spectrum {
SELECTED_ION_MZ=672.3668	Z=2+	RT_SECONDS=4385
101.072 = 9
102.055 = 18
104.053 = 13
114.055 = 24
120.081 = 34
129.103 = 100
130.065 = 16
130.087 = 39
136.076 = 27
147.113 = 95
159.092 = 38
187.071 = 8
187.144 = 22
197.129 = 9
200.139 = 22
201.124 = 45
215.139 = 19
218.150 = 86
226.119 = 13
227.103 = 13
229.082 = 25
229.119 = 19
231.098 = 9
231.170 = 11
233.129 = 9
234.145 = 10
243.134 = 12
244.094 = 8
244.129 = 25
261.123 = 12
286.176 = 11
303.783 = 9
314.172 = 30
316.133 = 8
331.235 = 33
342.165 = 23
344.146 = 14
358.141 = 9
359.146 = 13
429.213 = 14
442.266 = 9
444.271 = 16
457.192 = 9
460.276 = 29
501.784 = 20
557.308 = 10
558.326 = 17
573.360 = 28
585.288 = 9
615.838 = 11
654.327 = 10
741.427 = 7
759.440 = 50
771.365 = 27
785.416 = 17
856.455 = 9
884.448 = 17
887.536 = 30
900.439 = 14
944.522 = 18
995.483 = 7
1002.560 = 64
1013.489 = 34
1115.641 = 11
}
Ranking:
1. (ac)-ADIDKWIEIAK (0.99)
Molecular formula: C62H98N14O19
Share of listed intensity explained: 77%
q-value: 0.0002
Order not shown by the fragments: none
Fragment assignments: y1 +K at 147.113, y2 +A at 218.150, y3 +I at 331.235, y4 +E at 460.276, y5 +I at 573.360, y6 +W at 759.440, y7 +K at 887.536, y7++ at 444.271, y8 +D at 1002.560, y8++ at 501.784, y9 +I at 1115.641, y9++ at 558.326, y10++ +D at 615.838, b1 +(ac)-A at 114.055, b2 +D at 229.082, b3 +I at 342.165, b4 +D at 457.192, b5 +K at 585.288, b6 +W at 771.365, b7 +I at 884.448, b8 +E at 1013.489, y1-H2O at 129.103, y1-NH3 at 130.087, y2-H2O at 200.139, y2-NH3 at 201.124, y4-H2O at 442.266, y6-H2O at 741.427, b8-H2O at 995.483, a3 at 314.172, a7 at 856.455, internal IE-CO at 215.139, internal DI at 229.119, internal IE at 243.134, internal DK at 244.129, internal DID at 344.146, internal WIE at 429.213, internal KWIE at 557.308, immonium E at 102.055, immonium W at 159.092

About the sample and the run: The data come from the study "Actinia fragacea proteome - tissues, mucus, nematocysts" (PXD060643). The sample material stems from Actinia fragacea. Conditions of this sample: extract: SDT buffer protein extract, trypsin digest. The proteins underwent trypsin digestion. Run on Q Exactive HF, fragmented with HCD.